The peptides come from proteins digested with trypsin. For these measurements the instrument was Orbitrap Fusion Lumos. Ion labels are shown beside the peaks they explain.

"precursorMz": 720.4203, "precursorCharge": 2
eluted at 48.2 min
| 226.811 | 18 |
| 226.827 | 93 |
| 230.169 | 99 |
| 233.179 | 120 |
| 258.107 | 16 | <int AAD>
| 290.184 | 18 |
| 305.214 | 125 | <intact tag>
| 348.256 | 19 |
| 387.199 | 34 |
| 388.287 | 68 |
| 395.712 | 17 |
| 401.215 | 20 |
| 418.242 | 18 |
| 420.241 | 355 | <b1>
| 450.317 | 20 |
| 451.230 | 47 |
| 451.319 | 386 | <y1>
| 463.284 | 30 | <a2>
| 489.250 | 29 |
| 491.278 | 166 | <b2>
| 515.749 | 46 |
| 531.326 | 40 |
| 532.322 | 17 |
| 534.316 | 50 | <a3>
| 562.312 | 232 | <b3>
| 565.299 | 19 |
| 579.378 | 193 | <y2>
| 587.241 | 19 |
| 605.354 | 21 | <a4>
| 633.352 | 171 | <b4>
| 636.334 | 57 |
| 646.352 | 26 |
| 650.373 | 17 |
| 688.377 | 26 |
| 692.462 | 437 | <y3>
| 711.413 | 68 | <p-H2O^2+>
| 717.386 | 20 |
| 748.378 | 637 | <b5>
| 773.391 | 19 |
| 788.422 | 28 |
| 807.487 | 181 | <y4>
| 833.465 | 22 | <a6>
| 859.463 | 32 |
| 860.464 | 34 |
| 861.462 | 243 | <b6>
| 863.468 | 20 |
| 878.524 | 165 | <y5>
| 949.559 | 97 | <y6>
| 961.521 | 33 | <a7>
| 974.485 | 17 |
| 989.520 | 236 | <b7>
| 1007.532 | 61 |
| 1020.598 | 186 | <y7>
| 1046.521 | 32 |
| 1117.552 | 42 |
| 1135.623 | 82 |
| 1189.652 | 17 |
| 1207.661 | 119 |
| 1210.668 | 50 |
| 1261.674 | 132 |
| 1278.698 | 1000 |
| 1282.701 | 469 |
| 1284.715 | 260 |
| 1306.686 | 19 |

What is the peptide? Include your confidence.
[+304.2071]-DAAADLQK[+304.2071] [almost certain]

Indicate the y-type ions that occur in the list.
y1, y2, y3, y4, y5, y6 and y7.

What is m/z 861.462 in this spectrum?
m/z: 861.462 | Ion: b6 | Description: the first 6 residues (DAAADL), charge 1+